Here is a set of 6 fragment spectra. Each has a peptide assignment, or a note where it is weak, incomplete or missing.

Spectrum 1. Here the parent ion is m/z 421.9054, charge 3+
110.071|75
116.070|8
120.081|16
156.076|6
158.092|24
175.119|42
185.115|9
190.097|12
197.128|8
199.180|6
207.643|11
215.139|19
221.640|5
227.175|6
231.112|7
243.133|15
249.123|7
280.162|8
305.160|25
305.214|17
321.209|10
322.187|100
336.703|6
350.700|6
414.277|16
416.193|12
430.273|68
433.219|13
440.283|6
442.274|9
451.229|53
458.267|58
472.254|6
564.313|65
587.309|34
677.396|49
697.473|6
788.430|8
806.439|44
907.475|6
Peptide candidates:
#1 [TMTpro]-H[Oxidation]ELIEFR [0.75]
Fragment ions: 175.119 = y1 +R; 322.187 = y2 +F; 451.229 = y3 +E; 564.313 = y4 +I; 677.396 = y5 +L; 806.439 = y6 +E; 458.267 = b1 +[TMTpro]-H[Oxidation]; 587.309 = b2 +E; 350.700 = b3++ +L; 158.092 = y1-NH3; 305.160 = y2-NH3; 433.219 = y3-H2O; 788.430 = y6-H2O; 430.273 = a1; 199.180 = int. LI-CO; 215.139 = int. EL-CO; 227.175 = int. LI; 243.133 = int. EL; 110.071 = immonium H; 120.081 = immonium F; 305.214 = intact tag

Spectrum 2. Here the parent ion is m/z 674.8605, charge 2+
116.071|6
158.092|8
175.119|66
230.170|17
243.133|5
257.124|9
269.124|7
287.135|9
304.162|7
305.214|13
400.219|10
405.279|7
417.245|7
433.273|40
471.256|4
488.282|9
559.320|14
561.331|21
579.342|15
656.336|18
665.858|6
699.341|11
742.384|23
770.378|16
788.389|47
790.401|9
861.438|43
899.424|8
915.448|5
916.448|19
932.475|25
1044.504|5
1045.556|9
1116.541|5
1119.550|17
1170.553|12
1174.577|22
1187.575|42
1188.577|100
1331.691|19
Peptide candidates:
#1 [TMTpro]-QQNN[Deamidated]AALER [0.70]
#2 [TMTpro]-QQN[Deamidated]NAALER [0.30]
The doubt is over which residue is modified.
Fragment ions, assuming the first: 175.119 = y1 +R; 304.162 = y2 +E; 417.245 = y3 +L; 488.282 = y4 +A; 559.320 = y5 +A; 788.389 = y7 +NN[Deamidated]; 916.448 = y8 +Q; 433.273 = b1 +[TMTpro]-Q; 561.331 = b2 +Q; 790.401 = b4 +NN[Deamidated]; 861.438 = b5 +A; 932.475 = b6 +A; 1045.556 = b7 +L; 158.092 = y1-NH3; 287.135 = y2-NH3; 400.219 = y3-NH3; 471.256 = y4-NH3; 656.336 = y6-H2O; 770.378 = y7-H2O; 899.424 = y8-NH3; 915.448 = b6-NH3; 405.279 = a1; 665.858 = precursor-H2O++; 243.133 = int. LE; 305.214 = intact tag

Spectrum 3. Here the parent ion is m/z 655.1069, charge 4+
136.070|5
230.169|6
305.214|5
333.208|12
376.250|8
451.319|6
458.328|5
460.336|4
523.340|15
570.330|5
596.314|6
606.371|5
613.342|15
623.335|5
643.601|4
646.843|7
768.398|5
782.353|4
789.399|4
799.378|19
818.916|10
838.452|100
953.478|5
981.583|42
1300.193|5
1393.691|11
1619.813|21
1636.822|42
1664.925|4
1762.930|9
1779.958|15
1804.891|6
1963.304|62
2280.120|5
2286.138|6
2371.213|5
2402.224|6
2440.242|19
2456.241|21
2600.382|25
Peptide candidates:
#1 [TMTpro]-K[TMTpro]EDSRP[Oxidation]GNRDPQPAAQAR [0.35]
Fragment ions: 613.342 = y6; 838.452 = y8 +PQ; 953.478 = y9 +D; 1393.691 = y13; 1636.822 = y15 +SR; 818.916 = y15++; 981.583 = b3 +[TMTpro]-K[TMTpro]ED; 1664.925 = b9; 1779.958 = b10 +D; 596.314 = y6-NH3; 1762.930 = b10-NH3; 305.214 = intact tag

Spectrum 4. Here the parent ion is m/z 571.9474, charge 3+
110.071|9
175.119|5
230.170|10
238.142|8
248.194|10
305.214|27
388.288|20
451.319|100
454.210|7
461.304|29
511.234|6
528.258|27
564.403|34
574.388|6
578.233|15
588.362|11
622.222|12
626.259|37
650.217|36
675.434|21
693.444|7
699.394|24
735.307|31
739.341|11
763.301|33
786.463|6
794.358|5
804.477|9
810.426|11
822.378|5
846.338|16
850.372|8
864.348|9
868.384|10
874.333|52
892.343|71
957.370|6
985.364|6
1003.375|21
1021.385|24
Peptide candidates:
#1 [TMTpro]-C[Methylthio]GDLEEELK[TMTpro], carrying an aluminium ion in place of three protons (+23.958 Da) at an undetermined site [0.40]
Fragment ions: 451.319 = y1 +K[+304.2071]; 564.403 = y2 +L; 693.444 = y3 +E; 454.210 = b1 +[+304.2071]-C[+45.9877]; 511.234 = b2 +G; 650.217 = b3 +D[+23.9581]; 763.301 = b4 +L; 892.343 = b5 +E; 1021.385 = b6 +E; 675.434 = y3-H2O; 804.477 = y4-H2O; 874.333 = b5-H2O; 1003.375 = b6-H2O; 622.222 = a3; 735.307 = a4; 864.348 = a5; 305.214 = intact tag

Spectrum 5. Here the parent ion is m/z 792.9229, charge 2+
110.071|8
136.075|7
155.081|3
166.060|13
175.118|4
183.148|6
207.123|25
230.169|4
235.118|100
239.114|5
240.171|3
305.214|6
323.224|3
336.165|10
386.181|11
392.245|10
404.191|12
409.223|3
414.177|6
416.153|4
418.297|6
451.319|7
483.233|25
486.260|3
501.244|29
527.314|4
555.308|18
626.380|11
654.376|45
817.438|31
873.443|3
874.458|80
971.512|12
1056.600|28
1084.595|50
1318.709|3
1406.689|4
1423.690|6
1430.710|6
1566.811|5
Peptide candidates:
#1 [TMTpro]-SYVYGPIPHTF [0.99]
Backbone bonds with an ion: 9 of 10 | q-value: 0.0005
Fragment ions: 404.191 = y3 +HTF; 501.244 = y4 +P; 392.245 = b1 +[TMTpro]-S; 555.308 = b2 +Y; 654.376 = b3 +V; 817.438 = b4 +Y; 874.458 = b5 +G; 971.512 = b6 +P; 1084.595 = b7 +I; 1318.709 = b9 +PH; 386.181 = y3-H2O; 483.233 = y4-H2O; 527.314 = a2; 626.380 = a3; 1056.600 = a7; 155.081 = int. GP; 207.123 = int. PH-CO; 235.118 = int. PH; 239.114 = int. HT; 336.165 = int. PHT; 110.071 = immonium H; 136.075 = immonium Y; 305.214 = intact tag

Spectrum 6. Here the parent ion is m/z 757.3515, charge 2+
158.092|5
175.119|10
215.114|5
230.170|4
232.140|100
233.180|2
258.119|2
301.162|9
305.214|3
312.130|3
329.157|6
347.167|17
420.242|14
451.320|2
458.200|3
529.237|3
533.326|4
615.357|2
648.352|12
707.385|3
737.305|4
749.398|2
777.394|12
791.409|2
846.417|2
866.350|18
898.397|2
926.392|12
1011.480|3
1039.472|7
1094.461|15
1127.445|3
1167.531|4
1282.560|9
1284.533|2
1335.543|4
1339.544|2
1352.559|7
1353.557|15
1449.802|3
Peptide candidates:
#1 [+304.2071]-DIDEC[+45.9877]LQN[+0.9840]GR [0.90]
Fragment ions: 175.119 = y1 +R; 232.140 = y2 +G; 347.167 = y3 +N[+0.9840]; 737.305 = y6 +C[+45.9877]LQ; 866.350 = y7 +E; 1094.461 = y9 +ID; 420.242 = b1 +[+304.2071]-D; 533.326 = b2 +I; 648.352 = b3 +D; 777.394 = b4 +E; 926.392 = b5 +C[+45.9877]; 1039.472 = b6 +L; 1167.531 = b7 +Q; 1282.560 = b8 +N[+0.9840]; 158.092 = y1-NH3; 215.114 = y2-NH3; 329.157 = y3-H2O; 458.200 = y4-NH3; 749.398 = a4; 898.397 = a5; 1011.480 = a6; 305.214 = intact tag

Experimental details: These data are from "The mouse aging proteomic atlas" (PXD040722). The sample under study is from Mus musculus. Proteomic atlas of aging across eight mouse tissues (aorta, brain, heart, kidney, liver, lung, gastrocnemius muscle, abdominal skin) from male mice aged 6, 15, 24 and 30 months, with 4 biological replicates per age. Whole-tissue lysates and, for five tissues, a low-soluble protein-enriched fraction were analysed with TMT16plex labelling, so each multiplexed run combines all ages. The proteins had been digested by trypsin. The instrument was Orbitrap Fusion Lumos.